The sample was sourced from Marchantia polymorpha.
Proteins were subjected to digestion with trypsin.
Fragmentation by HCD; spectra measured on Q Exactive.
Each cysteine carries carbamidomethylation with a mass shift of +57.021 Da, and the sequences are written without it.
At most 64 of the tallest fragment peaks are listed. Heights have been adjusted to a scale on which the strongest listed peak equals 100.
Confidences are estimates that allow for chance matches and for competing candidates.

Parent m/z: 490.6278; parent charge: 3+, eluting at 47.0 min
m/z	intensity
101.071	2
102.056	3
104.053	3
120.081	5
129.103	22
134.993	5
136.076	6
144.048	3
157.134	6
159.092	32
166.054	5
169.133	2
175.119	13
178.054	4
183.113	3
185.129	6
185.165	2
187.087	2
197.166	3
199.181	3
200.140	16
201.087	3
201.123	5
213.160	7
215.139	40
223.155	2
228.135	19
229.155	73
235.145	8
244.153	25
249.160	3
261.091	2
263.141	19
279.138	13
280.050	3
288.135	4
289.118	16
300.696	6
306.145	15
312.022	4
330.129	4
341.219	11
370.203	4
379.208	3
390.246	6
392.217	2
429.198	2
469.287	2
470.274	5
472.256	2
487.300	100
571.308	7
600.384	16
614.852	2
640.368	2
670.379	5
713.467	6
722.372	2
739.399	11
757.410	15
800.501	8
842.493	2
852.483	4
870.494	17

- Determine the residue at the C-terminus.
  Arginine, written R.

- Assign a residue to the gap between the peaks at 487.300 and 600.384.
  The step is 113.084; leucine or isoleucine (L/I) has residue mass 113.084 and matches it.

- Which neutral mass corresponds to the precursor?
  1468.862 Da, i.e. (m/z − 1.00728) × 3.

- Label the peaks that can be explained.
  175.119 (y1 +R), 390.246 (y3 +SK), 487.300 (y4 +P), 244.153 (y4++), 600.384 (y5 +I), 300.696 (y5++), 713.467 (y6 +I), 800.501 (y7 +S), 614.852 (y11++), 571.308 (b5), 670.379 (b6 +V), 757.410 (b7 +S), 379.208 (b7++), 870.494 (b8 +I), 469.287 (y4-H2O), 470.274 (y4-NH3), 739.399 (b7-H2O), 370.203 (b7-H2O++), 852.483 (b8-H2O), 157.134 (int IA-CO), 183.113 (int SI-H2O), 185.129 (int IA), 201.087 (int AE), 201.123 (int SI), 330.129 (int AEE), 429.198 (int AEEV), 102.056 (Imm-E)

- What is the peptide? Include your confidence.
  KIAEEVSIIPSKR
Match probability: 99%

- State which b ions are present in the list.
  b5, b6, b7 and b8.

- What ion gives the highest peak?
  At m/z 487.300: y4, corresponding to the last 4 residues (PSKR), charge 1+.

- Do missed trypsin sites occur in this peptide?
  Missed cleavages: 2; C-terminal to K1 and K12.

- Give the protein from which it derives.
  40S ribosomal protein S17 (AXG93_700s1060, A0A176WPF4), residues 33 to 45.